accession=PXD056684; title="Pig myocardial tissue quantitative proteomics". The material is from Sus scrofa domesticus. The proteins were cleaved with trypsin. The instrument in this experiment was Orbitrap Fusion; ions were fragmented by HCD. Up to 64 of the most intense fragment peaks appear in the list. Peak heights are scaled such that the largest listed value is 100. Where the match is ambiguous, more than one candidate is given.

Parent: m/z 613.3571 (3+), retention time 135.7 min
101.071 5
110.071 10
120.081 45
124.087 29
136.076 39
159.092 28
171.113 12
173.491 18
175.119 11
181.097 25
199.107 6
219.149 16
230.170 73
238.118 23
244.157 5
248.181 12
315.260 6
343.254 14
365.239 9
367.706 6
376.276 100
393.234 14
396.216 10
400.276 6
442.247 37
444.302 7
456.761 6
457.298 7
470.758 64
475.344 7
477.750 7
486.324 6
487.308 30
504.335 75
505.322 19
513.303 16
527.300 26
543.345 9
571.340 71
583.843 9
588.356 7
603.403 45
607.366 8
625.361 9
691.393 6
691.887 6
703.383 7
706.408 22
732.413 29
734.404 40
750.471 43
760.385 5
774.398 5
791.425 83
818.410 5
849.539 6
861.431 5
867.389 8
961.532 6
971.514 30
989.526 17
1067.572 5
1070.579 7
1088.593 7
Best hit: [TMT6plex]-IGGNYGPTVFVQK[TMT6plex], almost certain
Calculated monoisotopic mass: 1837.0504 Da; Precursor mass error: -0.5 ppm; Protein: Branched-chain-amino-acid aminotransferase, mitochondrial (BCAT2, A0A8D1P2D0); Species: Sus scrofa; Precursor neutral mass: 1837.049 Da
Fragment annotation:
immonium Q 101.071
immonium F 120.081
immonium Y 136.076
internal PT-28 171.113
internal PT-18 181.097
internal PT 199.107
intact tag 230.170
y2-17^2 244.157
a1 315.260
b1 343.254
y1 376.276
b2 400.276
b3 457.298
y2-18 486.324
y2-17 487.308
y2 504.335
a4 543.345
b4 571.340
y3 603.403
y9-18^2 625.361
y10^2 691.393
a5 706.408
b5 734.404
y4 750.471
b6-17 774.398
b6 791.425
y5 849.539
a8 961.532
b8-18 971.514
b8 989.526
b9-18 1070.579
b9 1088.593